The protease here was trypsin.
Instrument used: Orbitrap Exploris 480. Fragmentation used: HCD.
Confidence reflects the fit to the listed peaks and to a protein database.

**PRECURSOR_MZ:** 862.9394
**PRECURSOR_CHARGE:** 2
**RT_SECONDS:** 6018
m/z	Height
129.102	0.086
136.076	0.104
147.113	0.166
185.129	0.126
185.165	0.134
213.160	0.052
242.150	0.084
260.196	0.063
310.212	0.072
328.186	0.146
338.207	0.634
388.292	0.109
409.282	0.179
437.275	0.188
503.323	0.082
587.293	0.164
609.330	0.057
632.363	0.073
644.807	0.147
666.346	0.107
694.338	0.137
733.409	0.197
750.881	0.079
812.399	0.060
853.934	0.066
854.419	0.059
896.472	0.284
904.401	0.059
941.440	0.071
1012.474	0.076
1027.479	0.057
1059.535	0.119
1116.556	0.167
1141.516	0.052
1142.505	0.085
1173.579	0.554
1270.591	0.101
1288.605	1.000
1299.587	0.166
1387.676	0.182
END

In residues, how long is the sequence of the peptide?
The peptide is 15 residues long.

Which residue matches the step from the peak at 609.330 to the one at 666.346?
The spacing comes out at 57.016. That corresponds to glycine (G), residue mass 57.021.

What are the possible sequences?
[Gln->pyro-Glu]-QILVDGGYYTEDKLK
Match probability: 99%

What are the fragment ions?
mz,ion
129.102,y1-H2O
136.076,Y immonium
147.113,y1
185.165,internal-LV-CO
213.160,internal-LV
260.196,y2
310.212,a3
328.186,internal-LVD
338.207,b3
388.292,y3
409.282,a4
437.275,b4
503.323,y4
587.293,y10^2+
609.330,b6
632.363,y5
644.807,y11^2+
666.346,b7
694.338,y12^2+
733.409,y6
750.881,y13^2+
853.934,precursor-H2O^2+
896.472,y7
1059.535,y8
1116.556,y9
1173.579,y10
1270.591,y11-H2O
1288.605,y11
1387.676,y12
Likely also present: IALQGTEAEGM[Oxidation]SNLFK (2+), giving b2 185.129, y7 812.399, y8 941.440, y9 1012.474, y10 1141.516, y12 1299.587